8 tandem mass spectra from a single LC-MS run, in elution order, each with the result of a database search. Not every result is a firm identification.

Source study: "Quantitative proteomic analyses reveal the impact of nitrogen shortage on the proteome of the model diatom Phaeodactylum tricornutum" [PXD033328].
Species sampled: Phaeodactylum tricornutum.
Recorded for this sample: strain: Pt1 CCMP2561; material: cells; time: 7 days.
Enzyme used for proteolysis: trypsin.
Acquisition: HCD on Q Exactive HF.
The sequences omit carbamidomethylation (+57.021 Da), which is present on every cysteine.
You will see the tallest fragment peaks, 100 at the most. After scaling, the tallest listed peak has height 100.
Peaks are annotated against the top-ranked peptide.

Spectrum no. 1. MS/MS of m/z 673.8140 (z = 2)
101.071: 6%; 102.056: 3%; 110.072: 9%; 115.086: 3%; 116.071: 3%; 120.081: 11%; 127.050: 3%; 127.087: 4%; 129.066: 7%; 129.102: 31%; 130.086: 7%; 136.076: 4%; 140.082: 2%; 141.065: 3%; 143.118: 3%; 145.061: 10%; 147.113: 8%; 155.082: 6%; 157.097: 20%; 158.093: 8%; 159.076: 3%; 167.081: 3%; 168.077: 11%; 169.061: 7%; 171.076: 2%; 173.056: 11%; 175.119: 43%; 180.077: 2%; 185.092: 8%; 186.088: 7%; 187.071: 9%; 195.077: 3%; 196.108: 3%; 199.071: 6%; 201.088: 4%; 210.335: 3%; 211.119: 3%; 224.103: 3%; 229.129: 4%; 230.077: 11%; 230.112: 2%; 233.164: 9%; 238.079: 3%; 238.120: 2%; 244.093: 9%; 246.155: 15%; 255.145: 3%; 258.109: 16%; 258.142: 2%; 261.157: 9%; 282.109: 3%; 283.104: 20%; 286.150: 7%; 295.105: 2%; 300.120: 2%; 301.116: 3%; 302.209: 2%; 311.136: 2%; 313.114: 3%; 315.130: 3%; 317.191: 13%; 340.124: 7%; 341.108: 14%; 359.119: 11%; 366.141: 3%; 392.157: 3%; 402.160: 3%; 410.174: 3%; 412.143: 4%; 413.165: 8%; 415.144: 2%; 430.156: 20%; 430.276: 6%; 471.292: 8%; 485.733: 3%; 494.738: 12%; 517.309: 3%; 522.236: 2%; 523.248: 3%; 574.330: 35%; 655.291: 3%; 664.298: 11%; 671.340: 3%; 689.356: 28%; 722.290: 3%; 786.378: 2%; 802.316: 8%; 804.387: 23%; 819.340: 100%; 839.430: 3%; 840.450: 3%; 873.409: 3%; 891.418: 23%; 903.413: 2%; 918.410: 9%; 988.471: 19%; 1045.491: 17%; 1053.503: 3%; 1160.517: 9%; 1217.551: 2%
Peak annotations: 175.119 = y1 | 246.155 = y2 | 317.191 = y3 | 430.276 = y4 | 517.309 = y5 | 574.330 = y6 | 689.356 = y7 | 804.387 = y8 | 891.418 = y9 | 988.471 = y10 | 494.738 = y10^2 | 1045.491 = y11 | 523.248 = y11^2 | 1160.517 = y12 | 1217.551 = y13 | 186.088 = b2 | 301.116 = b3 | 229.129 = y2-17 | 671.340 = y7-18 | 786.378 = y8-18 | 873.409 = y9-18 | 485.733 = y10-18^2 | 168.077 = b2-18 | 169.061 = b2-17 | 283.104 = b3-18 | 340.124 = b4-18 | 341.108 = b4-17 | 101.071 = a1 | 158.093 = a2 | 664.298 = p-18^2 | 127.050 = int(GS-18) | 127.087 = int(GP-28) | 145.061 = int(GS) | 155.082 = int(GP) | 157.097 = int(PS-28) | 167.081 = int(PS-18) | 173.056 = int(GN(+0.98)) | 185.092 = int(PS) | 230.077 = int(GN(+0.98)G) | 258.142 = int(GSL) | 282.109 = int(PSD-18) | 300.120 = int(PSD) | 415.144 = int(PSDD)
Best match: QGN(+0.98)GPSDDGSLAAR isolated at M+1
Match confidence: high
Lower-ranked matches: none found

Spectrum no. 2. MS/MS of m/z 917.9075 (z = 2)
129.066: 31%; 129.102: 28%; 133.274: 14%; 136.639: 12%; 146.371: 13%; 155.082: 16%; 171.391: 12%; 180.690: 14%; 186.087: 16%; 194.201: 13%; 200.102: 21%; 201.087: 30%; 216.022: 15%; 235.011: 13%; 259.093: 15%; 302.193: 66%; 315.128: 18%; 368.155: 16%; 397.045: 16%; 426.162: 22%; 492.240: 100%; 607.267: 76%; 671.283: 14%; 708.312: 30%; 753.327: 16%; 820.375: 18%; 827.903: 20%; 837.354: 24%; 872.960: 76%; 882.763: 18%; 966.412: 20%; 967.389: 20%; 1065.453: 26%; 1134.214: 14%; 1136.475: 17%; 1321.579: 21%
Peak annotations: 492.240 = y5 | 607.267 = y6 | 708.312 = y7 | 837.354 = y8 | 1065.453 = y10 | 1321.579 = y13 | 129.066 = b2 | 200.102 = b3 | 129.102 = y1-18 | 426.162 = b5-17 | 186.087 = int(NA) | 201.087 = int(AE) | 259.093 = int(EE) | 315.128 = int(AEN)
Best match: GAAENAANAVEETN(+0.98)GSSNK
Match confidence: very high
Lower-ranked matches: none found

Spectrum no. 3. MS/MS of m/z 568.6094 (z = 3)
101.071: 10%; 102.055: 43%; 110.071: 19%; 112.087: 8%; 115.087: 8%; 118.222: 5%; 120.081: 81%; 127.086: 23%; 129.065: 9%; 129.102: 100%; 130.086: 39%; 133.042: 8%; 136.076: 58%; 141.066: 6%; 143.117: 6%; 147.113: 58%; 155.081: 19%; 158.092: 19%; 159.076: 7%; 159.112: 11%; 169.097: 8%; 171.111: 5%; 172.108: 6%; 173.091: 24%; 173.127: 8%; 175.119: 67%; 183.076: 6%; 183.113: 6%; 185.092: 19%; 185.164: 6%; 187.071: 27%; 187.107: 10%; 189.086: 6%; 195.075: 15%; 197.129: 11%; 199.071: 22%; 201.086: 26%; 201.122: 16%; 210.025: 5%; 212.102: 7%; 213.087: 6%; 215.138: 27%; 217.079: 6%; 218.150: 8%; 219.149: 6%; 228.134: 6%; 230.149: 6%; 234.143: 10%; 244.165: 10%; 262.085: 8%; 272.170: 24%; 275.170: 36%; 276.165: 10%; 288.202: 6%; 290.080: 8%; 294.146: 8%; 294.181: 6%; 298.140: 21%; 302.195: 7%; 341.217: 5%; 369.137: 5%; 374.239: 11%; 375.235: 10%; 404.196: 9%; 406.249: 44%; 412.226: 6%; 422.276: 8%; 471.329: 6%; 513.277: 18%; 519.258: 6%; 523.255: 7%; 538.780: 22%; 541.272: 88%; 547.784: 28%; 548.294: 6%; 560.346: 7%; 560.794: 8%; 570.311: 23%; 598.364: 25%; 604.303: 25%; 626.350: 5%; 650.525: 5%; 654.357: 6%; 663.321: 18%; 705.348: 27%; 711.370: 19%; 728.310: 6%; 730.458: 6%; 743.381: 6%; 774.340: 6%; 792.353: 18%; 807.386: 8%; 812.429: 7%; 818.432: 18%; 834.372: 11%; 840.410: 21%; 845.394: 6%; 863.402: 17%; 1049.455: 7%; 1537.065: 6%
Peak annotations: 147.113 = y1 | 218.150 = y2 | 275.170 = y3 | 374.239 = y4 | 663.321 = y6 | 792.353 = y7 | 863.402 = y8 | 1049.455 = y10 | 412.226 = b4 | 541.272 = b5 | 654.357 = b6 | 711.370 = b7 | 840.410 = b8 | 129.102 = y1-18 | 130.086 = y1-17 | 201.122 = y2-17 | 774.340 = y7-18 | 845.394 = y8-18 | 523.255 = b5-18 | 513.277 = a5 | 812.429 = a8 | 228.134 = int(VGA) | 298.140 = int(PAE) | 102.055 = immonium E | 112.087 = immonium R-17 | 133.042 = immonium C(cam)
Best match: RSPAEIGEAECEVGAK isolated at M+1
Match confidence: very high
Lower-ranked matches: none found

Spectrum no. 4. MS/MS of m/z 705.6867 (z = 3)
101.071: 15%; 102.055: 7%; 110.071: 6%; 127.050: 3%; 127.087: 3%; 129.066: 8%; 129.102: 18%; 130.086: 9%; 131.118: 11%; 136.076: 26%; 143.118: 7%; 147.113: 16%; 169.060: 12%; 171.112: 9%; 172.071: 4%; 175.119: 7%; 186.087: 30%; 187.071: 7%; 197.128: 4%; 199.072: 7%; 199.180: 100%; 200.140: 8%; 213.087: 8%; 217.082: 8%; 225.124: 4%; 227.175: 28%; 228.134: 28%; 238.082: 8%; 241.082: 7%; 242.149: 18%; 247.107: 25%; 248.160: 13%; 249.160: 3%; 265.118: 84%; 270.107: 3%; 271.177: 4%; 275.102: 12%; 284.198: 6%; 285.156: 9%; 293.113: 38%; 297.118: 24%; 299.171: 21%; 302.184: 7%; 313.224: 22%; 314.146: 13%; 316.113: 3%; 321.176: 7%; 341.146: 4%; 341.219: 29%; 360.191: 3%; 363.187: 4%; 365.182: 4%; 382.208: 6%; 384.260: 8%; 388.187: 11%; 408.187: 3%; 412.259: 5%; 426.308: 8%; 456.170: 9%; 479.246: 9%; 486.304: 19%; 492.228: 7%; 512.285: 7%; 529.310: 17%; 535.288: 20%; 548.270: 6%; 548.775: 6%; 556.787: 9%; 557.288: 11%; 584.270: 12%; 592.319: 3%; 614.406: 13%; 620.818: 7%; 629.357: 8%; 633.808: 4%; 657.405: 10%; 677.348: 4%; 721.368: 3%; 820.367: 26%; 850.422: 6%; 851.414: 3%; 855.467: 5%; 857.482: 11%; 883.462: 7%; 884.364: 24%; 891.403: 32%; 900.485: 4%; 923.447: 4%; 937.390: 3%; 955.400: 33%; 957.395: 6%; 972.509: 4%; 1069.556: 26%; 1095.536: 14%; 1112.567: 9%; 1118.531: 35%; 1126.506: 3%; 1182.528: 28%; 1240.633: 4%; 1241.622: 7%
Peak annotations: none made
Best match: not identified

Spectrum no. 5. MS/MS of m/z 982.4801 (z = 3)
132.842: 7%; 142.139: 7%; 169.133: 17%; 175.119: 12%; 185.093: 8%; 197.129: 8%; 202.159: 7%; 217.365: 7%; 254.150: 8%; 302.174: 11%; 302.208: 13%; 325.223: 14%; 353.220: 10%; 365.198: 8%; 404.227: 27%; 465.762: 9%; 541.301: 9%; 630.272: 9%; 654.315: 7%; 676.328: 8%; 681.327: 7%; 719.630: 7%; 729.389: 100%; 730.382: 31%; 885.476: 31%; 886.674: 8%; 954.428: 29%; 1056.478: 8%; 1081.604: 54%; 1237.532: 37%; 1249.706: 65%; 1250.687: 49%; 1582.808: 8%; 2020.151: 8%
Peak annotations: 175.119 = y1 | 404.227 = y3 | 729.389 = y6 | 365.198 = y6^2 | 885.476 = y8 | 1081.604 = y10 | 541.301 = y10^2 | 1249.706 = y12 | 954.428 = b11 | 185.093 = b2-18 | 169.133 = int(PV-28) | 197.129 = int(PV) | 254.150 = int(PVG) | 353.220 = int(PVGV)
Best match: TTEGGGVHGGTPGANENGTPAPVGVPLDQTR isolated at M+2
Match confidence: low
Lower-ranked matches: TTEGGGVHGGTPGANEN(+0.98)GTPAPVGVPLDQTR isolated at M+1 (very low)
The 1 Da shift has two readings: isotope or deamidation.

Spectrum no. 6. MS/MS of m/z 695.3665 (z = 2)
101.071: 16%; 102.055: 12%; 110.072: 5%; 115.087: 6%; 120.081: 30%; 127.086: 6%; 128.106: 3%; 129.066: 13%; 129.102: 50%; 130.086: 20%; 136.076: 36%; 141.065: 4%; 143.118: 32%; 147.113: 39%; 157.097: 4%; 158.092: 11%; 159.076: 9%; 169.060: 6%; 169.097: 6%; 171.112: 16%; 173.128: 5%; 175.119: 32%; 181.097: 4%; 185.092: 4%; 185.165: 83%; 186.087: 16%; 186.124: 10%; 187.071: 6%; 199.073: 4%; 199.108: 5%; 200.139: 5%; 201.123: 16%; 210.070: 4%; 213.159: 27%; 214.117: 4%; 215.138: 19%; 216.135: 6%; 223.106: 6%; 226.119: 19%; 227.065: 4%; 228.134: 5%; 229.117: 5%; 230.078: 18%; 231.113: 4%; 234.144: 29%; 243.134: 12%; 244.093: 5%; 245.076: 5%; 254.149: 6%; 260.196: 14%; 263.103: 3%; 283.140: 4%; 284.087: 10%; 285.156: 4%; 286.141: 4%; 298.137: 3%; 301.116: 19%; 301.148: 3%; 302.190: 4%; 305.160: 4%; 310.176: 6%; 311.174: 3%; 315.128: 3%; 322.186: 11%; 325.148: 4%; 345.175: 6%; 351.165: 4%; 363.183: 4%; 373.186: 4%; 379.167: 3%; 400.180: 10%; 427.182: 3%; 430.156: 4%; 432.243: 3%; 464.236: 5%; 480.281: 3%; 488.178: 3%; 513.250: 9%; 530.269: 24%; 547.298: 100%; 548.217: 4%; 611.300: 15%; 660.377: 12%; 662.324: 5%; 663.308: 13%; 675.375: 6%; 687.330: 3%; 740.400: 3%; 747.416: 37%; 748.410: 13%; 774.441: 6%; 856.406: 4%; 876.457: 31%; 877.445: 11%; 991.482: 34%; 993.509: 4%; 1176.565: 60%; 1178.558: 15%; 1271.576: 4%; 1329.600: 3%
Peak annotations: 175.119 = y1 | 322.186 = y2 | 547.298 = y4 | 660.377 = y5 | 747.416 = y6 | 876.457 = y7 | 991.482 = y8 | 1176.565 = y10 | 213.159 = b2 | 158.092 = y1-17 | 305.160 = y2-17 | 530.269 = y4-17 | 185.165 = a2 | 285.156 = int(VGQ) | 301.116 = int(GQD) | 373.186 = int(PQF) | 400.180 = int(VGQD) | 430.156 = int(GQDE) | 101.071 = immonium Q | 102.055 = immonium E | 120.081 = immonium F
Best match: LVGQDESIPQFR isolated at M+1
Match confidence: very high
Lower-ranked matches: none found

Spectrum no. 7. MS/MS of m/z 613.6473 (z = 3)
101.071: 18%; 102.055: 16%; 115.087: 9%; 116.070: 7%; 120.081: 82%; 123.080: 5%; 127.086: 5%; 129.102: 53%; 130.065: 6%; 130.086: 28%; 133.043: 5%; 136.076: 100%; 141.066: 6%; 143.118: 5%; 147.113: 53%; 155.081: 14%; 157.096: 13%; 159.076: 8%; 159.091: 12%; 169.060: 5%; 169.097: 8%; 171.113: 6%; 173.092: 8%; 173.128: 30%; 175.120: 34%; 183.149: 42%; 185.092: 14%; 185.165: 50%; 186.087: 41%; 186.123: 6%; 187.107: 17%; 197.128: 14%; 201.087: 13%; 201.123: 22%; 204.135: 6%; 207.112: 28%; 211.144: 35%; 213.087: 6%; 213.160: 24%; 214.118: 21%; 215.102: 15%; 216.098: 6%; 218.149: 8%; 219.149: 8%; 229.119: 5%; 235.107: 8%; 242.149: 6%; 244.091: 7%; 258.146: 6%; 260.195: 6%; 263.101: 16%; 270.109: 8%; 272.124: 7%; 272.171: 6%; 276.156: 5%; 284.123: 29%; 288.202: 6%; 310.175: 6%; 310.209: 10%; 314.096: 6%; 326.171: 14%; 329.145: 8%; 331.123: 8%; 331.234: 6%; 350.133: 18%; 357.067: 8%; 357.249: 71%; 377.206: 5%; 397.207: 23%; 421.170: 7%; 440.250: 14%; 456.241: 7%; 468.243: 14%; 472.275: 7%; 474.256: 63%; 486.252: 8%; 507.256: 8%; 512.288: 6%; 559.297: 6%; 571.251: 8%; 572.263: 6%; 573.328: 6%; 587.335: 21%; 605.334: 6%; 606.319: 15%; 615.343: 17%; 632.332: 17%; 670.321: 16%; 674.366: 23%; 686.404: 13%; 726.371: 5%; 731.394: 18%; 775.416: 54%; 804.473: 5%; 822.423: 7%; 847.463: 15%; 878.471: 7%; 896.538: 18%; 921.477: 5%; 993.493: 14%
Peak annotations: 147.113 = y1 | 260.195 = y2 | 357.249 = y3 | 472.275 = y4 | 573.328 = y5 | 674.366 = y6 | 775.416 = y7 | 559.297 = y10^2 | 213.160 = b2 | 129.102 = y1-18 | 130.086 = y1-17 | 486.252 = y9-18^2 | 185.165 = a2 | 258.146 = int(VGT) | 326.171 = int(DPI) | 331.123 = int(DSQ) | 350.133 = int(FDS) | 421.170 = int(GTFD) | 101.071 = immonium Q | 120.081 = immonium F
Best match: IVGTFDSQDVTTTDPIK isolated at M+2
Match confidence: very high
Lower-ranked matches: none found

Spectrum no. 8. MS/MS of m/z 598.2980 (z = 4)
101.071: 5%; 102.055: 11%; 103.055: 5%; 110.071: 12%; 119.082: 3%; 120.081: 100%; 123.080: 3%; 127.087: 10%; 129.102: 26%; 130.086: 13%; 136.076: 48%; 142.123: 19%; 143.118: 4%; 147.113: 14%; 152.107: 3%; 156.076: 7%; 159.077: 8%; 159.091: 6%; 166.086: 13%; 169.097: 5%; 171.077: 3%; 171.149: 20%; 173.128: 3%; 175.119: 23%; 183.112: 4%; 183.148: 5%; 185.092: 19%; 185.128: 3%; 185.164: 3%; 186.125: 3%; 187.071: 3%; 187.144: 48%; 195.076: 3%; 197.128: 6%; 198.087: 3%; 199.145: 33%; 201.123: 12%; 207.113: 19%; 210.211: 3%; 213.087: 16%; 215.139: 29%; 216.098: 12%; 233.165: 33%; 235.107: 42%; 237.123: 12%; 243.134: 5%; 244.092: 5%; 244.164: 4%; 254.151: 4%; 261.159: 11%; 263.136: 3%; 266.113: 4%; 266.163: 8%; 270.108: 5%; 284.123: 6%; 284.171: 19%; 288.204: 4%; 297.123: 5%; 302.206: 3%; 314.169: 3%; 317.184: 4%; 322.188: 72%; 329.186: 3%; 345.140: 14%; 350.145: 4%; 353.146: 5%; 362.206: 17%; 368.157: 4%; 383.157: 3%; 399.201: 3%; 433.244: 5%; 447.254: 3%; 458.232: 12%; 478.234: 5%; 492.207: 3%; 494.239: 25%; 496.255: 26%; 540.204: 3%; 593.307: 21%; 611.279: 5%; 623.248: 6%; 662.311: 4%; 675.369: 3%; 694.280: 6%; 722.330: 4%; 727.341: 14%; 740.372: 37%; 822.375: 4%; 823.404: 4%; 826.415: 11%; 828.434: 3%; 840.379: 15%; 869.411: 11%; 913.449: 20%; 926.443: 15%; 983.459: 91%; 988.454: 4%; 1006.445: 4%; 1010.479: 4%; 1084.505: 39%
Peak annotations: 147.113 = y1 | 284.171 = y2 | 399.201 = y3 | 496.255 = y4 | 166.086 = y4^3 | 611.279 = y5 | 840.379 = y7 | 1010.479 = y9 | 261.159 = b2 | 662.311 = b6 | 129.102 = y1-18 | 130.086 = y1-17 | 478.234 = y4-18 | 822.375 = y7-18 | 233.165 = a2 | 362.206 = a3 | 314.169 = int(EAL) | 345.140 = int(ESQ) | 350.145 = int(PDH) | 101.071 = immonium Q | 102.055 = immonium E | 110.071 = immonium H | 120.081 = immonium F
Best match: FLESQGFKEEALAVTQDPDHK isolated at M+1
Match confidence: high
Lower-ranked matches: none found